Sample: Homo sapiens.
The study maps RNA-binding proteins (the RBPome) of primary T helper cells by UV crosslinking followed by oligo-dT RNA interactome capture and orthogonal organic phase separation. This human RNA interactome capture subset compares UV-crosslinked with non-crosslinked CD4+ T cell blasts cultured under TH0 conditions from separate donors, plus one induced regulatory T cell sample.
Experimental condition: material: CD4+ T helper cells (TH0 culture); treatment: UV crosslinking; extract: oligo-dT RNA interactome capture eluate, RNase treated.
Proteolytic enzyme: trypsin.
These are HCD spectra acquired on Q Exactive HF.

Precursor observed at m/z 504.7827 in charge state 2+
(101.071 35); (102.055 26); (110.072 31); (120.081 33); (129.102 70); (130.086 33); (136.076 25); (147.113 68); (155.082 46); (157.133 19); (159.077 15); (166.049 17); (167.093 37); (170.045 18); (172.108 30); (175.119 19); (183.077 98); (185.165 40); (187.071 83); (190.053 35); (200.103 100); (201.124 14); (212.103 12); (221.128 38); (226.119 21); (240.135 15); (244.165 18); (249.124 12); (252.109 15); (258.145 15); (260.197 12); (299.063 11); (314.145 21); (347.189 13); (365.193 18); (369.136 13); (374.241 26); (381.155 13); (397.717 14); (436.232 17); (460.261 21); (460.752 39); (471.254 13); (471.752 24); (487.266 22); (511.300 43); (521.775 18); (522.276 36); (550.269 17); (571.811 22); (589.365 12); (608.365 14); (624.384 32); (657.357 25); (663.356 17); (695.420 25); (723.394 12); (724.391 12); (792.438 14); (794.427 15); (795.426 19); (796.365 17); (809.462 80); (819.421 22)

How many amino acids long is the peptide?
The peptide has 9 residues.

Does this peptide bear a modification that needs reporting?
No modification to report.

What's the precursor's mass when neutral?
Neutral mass: 1007.551 Da; formula: (m/z − 1.00728) × 2.

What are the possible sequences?
* AQNALHNIK: 99%

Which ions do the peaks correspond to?
101.071: Imm-Q; 110.072: Imm-H; 129.102: y1-H2O; 130.086: y1-NH3; 147.113: y1; 172.108: a2; 183.077: b2-NH3; 200.103: b2; 260.197: y2; 314.145: b3; 365.193: internal LHN; 374.241: y3; 436.232: internal NALH; 460.752: y8-NH3++; 511.300: y4; 624.384: y5; 695.420: y6; 792.438: y7-NH3; 809.462: y7

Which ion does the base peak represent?
That's b2 at m/z 200.103, in other words the first 2 residues (AQ), charge 1+.

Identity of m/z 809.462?
Identity of m/z 809.462: y7 - the last 7 residues (NALHNIK), charge 1+.

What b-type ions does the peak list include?
b2 and b3.

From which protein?
CUGBP Elav-like family member 2 (CELF2, O95319), residues 99 to 107.